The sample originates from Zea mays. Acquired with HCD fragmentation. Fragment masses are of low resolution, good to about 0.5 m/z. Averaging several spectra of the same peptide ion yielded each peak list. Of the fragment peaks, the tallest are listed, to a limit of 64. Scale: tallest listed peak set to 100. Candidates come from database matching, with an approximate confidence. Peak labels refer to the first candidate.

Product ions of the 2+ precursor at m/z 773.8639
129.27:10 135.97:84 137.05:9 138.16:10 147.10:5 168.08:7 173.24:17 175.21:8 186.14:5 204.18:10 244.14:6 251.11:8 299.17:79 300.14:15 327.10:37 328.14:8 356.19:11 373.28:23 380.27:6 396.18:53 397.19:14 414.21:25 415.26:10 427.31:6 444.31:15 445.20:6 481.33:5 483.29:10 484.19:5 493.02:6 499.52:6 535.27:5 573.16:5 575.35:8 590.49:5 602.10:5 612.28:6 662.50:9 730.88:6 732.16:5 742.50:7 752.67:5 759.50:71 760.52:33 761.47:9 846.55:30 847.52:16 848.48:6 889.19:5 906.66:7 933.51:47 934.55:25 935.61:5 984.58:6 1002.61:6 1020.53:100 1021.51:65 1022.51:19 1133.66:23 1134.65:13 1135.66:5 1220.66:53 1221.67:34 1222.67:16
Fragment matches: 175.21 -> y1; 373.28 -> y3; 444.31 -> y4; 575.35 -> y5; 662.50 -> y6; 759.50 -> y7; 380.27 -> y7^2; 846.55 -> y8; 933.51 -> y9; 1020.53 -> y10; 1133.66 -> y11; 1220.66 -> y12; 327.10 -> b2; 414.21 -> b3; 356.19 -> y3-NH3; 427.31 -> y4-NH3; 742.50 -> y7-NH3; 1002.61 -> y10-H2O; 396.18 -> b3-H2O; 299.17 -> a2; 397.19 -> b3-H2O isotope; 445.20 -> y4 isotope; 760.52 -> y7 isotope; 847.52 -> y8 isotope; 934.55 -> y9 isotope; 1021.51 -> y10 isotope; 1134.65 -> y11 isotope; 1221.67 -> y12 isotope
Best hit: YYSISSSPSMAPTR (confidence 99%)
Modifications: none
Calculated monoisotopic mass: 1545.7133 Da
Intensity explained: 70%
Bond coverage: 11 of 13
Residues the ladder does not order: P12-T13